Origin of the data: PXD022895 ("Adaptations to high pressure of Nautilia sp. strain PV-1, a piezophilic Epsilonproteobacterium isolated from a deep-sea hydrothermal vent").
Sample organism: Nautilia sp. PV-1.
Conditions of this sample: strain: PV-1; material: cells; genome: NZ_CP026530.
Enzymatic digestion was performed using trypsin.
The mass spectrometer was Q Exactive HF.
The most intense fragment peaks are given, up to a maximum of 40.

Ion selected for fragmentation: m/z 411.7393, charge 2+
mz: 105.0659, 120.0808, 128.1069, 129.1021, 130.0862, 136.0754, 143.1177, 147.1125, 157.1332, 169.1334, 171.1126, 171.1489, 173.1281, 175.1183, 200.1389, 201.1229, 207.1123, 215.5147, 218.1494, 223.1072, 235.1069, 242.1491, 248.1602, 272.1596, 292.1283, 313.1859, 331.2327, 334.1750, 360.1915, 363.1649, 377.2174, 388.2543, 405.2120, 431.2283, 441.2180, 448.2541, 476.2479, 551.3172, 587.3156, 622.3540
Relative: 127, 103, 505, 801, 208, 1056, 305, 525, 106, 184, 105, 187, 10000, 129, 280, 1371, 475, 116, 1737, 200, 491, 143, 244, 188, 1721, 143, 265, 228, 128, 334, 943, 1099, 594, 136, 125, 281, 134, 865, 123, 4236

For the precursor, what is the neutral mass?
821.464 Da = 2 × (m/z − 1.00728).

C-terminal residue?
K = lysine.

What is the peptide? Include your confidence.
* SIAYGIAK, probability 0.99

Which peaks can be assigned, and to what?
{"y1+ +K": 147.1125, "y2+ +A": 218.1494, "y3+ +I": 331.2327, "y4+ +G": 388.2543, "y5+ +Y": 551.3172, "y6+ +A": 622.3540, "b2+ +SI": 201.1229, "b3+ +A": 272.1596, "y1-H2O+": 129.1021, "y1-NH3+": 130.0862, "y2-H2O+": 200.1389, "b6-H2O+": 587.3156, "a2+": 173.1281, "int GI-CO": 143.1177, "int GI": 171.1126, "int AY-CO": 207.1123, "int AY": 235.1069, "int GIA": 242.1491, "int AYG": 292.1283, "int YGI": 334.1750, "int IAYG": 405.2120, "immonium Y": 136.0754}

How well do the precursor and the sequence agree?
Theoretical m/z = 411.7396, thus error = -0.8 ppm.

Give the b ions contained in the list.
b2 and b3.

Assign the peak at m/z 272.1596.
m/z 272.1596, ion b3+, the first 3 residues (SIA), charge 1+.